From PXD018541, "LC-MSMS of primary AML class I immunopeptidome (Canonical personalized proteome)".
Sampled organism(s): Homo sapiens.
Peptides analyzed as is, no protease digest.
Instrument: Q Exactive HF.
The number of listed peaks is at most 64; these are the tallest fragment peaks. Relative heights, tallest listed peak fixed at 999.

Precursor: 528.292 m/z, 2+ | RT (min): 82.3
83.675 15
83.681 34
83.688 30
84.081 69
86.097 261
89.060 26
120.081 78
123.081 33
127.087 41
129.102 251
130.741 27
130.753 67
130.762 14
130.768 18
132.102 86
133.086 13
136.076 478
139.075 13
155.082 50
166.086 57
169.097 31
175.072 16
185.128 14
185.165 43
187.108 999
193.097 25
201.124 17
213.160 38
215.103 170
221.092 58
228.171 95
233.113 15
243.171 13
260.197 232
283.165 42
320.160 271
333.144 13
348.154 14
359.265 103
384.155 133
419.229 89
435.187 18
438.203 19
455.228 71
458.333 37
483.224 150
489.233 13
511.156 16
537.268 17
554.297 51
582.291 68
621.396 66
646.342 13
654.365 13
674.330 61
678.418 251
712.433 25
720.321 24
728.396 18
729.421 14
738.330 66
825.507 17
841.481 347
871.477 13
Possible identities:
1. DVYGYVVKL: confident, 99%
Cleavages seen: 7 of 8; Neutral mass: 1054.569 Da
Peak identities: 132.102 y1, 260.197 y2, 359.265 y3, 458.333 y4, 621.396 y5, 678.418 y6, 841.481 y7, 215.103 b2, 435.187 b4, 243.171 y2-NH3, 187.108 a2, 193.097 internal YG-CO, 221.092 internal YG, 228.171 internal VK, 320.160 internal VYG, 384.155 internal YGY, 419.229 internal GYVV, 483.224 internal VYGY, 84.081 imm. K-NH3, 86.097 imm. L/I, 136.076 imm. Y